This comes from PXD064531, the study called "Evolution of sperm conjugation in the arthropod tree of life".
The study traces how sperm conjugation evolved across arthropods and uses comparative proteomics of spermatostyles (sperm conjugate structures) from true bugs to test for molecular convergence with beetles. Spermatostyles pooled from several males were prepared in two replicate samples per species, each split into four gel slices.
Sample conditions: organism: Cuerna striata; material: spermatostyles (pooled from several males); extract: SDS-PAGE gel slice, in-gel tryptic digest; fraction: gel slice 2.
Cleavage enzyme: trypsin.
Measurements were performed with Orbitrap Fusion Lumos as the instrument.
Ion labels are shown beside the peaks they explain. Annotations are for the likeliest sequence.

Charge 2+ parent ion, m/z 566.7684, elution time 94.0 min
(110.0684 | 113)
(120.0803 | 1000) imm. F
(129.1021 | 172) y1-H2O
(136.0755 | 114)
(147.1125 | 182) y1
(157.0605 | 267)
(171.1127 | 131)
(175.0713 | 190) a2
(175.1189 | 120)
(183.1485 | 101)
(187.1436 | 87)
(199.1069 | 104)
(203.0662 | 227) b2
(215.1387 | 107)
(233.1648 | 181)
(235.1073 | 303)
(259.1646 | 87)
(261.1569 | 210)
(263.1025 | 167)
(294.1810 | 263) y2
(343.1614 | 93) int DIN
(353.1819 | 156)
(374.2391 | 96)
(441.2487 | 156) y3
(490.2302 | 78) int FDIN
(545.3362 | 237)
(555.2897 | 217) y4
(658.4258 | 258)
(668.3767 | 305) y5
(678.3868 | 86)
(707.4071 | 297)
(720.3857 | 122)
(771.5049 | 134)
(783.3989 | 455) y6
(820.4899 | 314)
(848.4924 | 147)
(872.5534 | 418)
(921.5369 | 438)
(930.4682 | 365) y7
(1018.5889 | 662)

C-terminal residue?
The residue is lysine (K).

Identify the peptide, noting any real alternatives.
{"SDFDINFFK": "99%"}
Probably mixed in: LPTISFVLGGK/2 at m/z 566.34, with 261.1569 = y3; 374.2391 = y4; 707.4071 = y7; 820.4899 = y8; 921.5369 = y9; 1018.5889 = y10